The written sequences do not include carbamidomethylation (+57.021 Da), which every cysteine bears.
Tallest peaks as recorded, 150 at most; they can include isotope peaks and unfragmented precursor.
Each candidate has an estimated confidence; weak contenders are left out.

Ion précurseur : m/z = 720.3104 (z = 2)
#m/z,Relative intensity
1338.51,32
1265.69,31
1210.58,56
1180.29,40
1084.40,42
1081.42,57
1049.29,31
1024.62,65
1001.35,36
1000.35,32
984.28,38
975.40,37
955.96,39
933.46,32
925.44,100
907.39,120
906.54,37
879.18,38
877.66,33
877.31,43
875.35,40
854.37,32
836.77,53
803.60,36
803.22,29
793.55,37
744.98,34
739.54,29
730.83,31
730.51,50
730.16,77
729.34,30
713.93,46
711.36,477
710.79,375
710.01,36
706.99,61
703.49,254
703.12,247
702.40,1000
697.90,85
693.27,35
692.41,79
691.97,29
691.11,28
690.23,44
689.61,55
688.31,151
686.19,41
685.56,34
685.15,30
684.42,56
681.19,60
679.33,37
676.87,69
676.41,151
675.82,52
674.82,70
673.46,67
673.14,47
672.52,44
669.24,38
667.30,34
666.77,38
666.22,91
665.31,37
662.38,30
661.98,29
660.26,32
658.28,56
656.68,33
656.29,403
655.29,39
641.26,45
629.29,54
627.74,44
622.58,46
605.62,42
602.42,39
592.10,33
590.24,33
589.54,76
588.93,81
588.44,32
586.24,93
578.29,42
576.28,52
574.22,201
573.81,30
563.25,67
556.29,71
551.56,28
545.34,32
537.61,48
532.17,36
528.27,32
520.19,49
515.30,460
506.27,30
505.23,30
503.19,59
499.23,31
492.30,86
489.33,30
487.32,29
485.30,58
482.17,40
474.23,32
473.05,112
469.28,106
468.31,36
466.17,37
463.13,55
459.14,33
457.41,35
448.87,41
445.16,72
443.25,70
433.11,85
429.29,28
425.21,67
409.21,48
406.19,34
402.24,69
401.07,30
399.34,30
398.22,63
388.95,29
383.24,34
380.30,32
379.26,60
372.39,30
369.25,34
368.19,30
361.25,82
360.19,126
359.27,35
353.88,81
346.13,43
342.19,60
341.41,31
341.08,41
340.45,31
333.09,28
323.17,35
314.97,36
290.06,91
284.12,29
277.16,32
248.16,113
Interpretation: TGAEGFM(+15.99)GSAPQDR
Confidence: near certain
Runners-up: nothing close
Modifications: oxidation on M7; Formula: C58H90N18O23S; Monoisotopic mass: 1438.6147 Da; Error: -5.9 ppm; Intensity explained: 21%; Bonds covered: 8 of 13; Protein: Ketoreductase domain-containing protein (AB1Y20_021256, A0AB34JL11); Order not shown by the fragments: G2-A3, G5-F6, M7-G8, P11-Q12, D13-R14
Ions assigned:
| m/z | ion |
|---|---|
| 290.06 | y2 |
| 341.08 | b4-H2O |
| 359.27 | b4 |
| 398.22 | b5-H2O |
| 515.30 | y4 |
| 563.25 | b6 |
| 586.24 | y5 |
| 656.29 | y6-NH3 |
| 673.46 | y6 |
| 711.36 | p-H2O²⁺ |
| 854.37 | b9 |
| 877.31 | y8 |
| 907.39 | b10-H2O |
| 925.44 | b10 |
| 1081.42 | y10 |
| 1210.58 | y11 |
| 1338.51 | y13 |

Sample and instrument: Organism: Prymnesium parvum. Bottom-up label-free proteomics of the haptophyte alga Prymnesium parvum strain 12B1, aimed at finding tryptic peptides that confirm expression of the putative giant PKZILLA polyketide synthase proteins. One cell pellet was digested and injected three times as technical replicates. Recorded for this sample: strain: 12B1; material: lyophilized cell pellet; extract: tryptic peptides (urea/SDS lysate). The proteins were cleaved with trypsin. The fragmentation method was CID, and the measurements were made on Orbitrap Fusion. Fragment m/z values are accurate only to about 0.5.